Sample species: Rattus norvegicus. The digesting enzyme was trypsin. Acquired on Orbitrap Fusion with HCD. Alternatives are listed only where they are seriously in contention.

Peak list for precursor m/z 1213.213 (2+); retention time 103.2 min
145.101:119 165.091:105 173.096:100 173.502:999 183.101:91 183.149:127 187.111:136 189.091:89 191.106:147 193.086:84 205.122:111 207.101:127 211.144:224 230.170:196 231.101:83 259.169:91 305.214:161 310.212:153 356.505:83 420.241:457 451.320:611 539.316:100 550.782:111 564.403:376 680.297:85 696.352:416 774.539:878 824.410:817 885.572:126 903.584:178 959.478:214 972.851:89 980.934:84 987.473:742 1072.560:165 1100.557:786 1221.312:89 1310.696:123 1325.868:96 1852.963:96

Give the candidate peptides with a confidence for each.
1. [+304.2071]-DFEQYLPLVIEPLIK[+304.2071] | 0.99

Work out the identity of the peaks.
451.32 y1; 564.40 y2; 774.54 y4; 903.58 y5; 1325.87 y9; 420.24 b1; 696.35 b3; 824.41 b4; 987.47 b5; 1100.56 b6; 1310.70 b8; 885.57 y5-H2O; 539.32 a2; 959.48 a5; 1072.56 a6; 183.15 int LP-CO; 211.14 int LP; 310.21 int PLV; 305.21 tag ion

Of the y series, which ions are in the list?
y1, y2, y4, y5 and y9.

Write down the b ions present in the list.
b1, b3, b4, b5, b6 and b8.

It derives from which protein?
Ran-binding protein 6 (Ranbp6, D4A634), residues 626 to 640.

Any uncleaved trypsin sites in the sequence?
No missed cleavages.